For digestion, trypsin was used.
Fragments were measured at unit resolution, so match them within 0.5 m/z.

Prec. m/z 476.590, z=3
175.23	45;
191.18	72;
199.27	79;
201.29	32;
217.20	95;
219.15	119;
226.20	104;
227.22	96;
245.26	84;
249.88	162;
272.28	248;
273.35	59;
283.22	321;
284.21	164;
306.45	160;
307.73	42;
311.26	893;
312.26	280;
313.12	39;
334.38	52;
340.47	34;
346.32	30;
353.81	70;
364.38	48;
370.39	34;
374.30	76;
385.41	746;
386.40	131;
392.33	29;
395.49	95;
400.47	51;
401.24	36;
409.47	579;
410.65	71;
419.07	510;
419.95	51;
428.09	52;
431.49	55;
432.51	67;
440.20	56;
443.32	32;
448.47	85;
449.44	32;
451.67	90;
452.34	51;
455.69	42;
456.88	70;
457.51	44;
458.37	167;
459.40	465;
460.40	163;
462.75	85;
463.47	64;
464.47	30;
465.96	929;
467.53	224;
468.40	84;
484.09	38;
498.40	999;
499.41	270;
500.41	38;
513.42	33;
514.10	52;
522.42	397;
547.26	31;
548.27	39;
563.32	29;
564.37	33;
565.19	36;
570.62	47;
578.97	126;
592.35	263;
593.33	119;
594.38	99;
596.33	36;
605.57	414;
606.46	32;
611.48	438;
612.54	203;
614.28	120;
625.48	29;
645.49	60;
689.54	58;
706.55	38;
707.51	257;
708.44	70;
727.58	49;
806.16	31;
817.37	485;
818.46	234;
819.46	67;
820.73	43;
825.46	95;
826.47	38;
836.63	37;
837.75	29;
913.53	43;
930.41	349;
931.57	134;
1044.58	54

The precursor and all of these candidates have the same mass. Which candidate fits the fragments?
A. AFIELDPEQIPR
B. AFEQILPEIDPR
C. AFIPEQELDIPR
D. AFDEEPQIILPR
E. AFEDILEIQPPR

D: AFDEEPQIILPR.

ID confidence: 99%
Peaks accounted for: 175.23 = y1; 191.18 = a2; 219.15 = b2; 249.88 = y4^2+; 272.28 = y2; 370.39 = y6^2+; 385.41 = y3; 386.40 = y3 isotope; 409.47 = b7^2+; 419.07 = y7^2+; 465.96 = b8^2+; 498.40 = y4; 499.41 = y4 isotope; 522.42 = b9^2+; 578.97 = b10^2+; 592.35 = b5; 593.33 = b5 isotope; 605.57 = y10^2+; 611.48 = y5; 612.54 = y5 isotope; 817.37 = b7; 818.46 = b7 isotope; 836.63 = y7; 930.41 = b8; 931.57 = b8 isotope